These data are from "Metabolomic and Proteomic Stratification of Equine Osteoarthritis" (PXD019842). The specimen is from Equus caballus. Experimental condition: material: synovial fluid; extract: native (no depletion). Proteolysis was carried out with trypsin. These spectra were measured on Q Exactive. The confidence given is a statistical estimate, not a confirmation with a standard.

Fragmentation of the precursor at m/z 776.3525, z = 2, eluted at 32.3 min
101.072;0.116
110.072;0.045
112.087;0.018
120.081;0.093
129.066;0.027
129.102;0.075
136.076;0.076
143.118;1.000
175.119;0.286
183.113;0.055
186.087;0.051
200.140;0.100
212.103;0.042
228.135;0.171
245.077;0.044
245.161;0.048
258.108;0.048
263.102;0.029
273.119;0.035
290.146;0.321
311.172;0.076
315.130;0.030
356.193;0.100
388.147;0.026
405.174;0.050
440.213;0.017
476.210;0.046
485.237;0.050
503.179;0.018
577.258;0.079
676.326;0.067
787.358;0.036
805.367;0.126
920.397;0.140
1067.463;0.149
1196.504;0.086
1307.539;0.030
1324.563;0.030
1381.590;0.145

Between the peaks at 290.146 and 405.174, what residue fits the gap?
Gap of 115.028 observed, consistent with residue mass 115.027 for aspartate (D).

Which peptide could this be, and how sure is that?
(cam)-LGQEFDEVTADDR
ID confidence: very likely, 85%

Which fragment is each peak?
101.072 Q immonium, 112.087 R-NH3 immonium, 120.081 F immonium, 143.118 a1, 175.119 y1, 186.087 int. GQ, 200.140 a2, 228.135 b2, 245.077 int. DE, 258.108 int. QE, 263.102 int. FD, 273.119 y2-NH3, 290.146 y2, 315.130 int. GQE, 356.193 b3, 388.147 y3-NH3, 405.174 y3, 476.210 y4, 485.237 b4, 577.258 y5, 676.326 y6, 787.358 y7-H2O, 805.367 y7, 920.397 y8, 1067.463 y9, 1196.504 y10, 1307.539 y11-NH3, 1324.563 y11, 1381.590 y12

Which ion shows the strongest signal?
The peak at m/z 143.118 is the ion a1, which here means the first residue (L), charge 1+, minus CO.

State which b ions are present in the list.
b2, b3 and b4.